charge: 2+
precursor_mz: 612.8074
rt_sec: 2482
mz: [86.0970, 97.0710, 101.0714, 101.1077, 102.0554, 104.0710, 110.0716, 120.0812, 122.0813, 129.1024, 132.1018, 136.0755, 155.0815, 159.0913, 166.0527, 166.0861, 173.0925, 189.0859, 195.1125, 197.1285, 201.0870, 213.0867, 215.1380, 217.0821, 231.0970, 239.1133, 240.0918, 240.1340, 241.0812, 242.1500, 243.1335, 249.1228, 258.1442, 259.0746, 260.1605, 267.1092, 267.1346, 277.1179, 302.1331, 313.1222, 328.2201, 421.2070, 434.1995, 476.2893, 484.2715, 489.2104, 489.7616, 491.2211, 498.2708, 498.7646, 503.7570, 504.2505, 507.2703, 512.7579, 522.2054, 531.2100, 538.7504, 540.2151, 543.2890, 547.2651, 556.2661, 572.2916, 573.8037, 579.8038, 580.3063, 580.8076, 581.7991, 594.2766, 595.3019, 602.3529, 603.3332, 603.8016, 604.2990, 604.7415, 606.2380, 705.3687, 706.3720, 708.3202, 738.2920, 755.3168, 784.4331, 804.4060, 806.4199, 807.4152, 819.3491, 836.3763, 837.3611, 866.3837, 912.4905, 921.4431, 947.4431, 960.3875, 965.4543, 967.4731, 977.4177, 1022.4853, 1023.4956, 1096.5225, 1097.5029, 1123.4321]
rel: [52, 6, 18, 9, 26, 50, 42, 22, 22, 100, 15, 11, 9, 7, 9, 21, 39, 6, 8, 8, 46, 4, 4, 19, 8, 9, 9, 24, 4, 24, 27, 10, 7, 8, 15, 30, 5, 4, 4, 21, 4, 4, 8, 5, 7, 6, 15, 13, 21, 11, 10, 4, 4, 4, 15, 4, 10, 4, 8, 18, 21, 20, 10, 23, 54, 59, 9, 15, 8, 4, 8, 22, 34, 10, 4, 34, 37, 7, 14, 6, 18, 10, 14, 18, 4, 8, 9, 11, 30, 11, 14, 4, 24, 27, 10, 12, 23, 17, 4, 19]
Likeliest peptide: KEYSDDKVQL
Reliability: secure, 99%
Alternative assignments: none in contention
Elemental formula: C53H85N13O20
Monoisotopic mass: 1223.6034 Da
Bonds covered: 8 of 9
Protein: Inhibitor of growth protein 5 (ING5, Q8WYH8)
Order not fixed by the main ion series: S4-D5
What each peak is:
| m/z | ion |
|---|---|
| 132.1018 | y1 |
| 260.1605 | y2 |
| 602.3529 | y5 |
| 804.4060 | y7 |
| 967.4731 | y8 |
| 1096.5225 | y9 |
| 258.1442 | b2 |
| 421.2070 | b3 |
| 738.2920 | b6 |
| 866.3837 | b7 |
| 965.4543 | b8 |
| 547.2651 | b9++ |
| 242.1500 | y2-H2O |
| 243.1335 | y2-NH3 |
| 240.1340 | b2-H2O |
| 606.2380 | b5-NH3 |
| 947.4431 | b8-H2O |
| 538.7504 | b9-NH3++ |
| 101.1077 | a1 |
| 603.8016 | precursor-H2O++ |
| 604.2990 | precursor-NH3++ |
| 86.0970 | imm(L/I) |
| 101.0714 | imm(Q) |
| 102.0554 | imm(E) |
| 136.0755 | imm(Y) |

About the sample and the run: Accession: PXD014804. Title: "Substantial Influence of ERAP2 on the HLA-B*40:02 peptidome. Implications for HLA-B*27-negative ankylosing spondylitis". This sample is of Homo sapiens origin. Sample details: strain: HMy2.C1R transfected with HLA-B*40:02; material: B lymphoblastoid cells; extract: HLA class I-bound peptides (W6/32 immunoaffinity, acid elution). Peptides analyzed as is, no protease digest. Fragmentation: HCD; instrument: Q Exactive.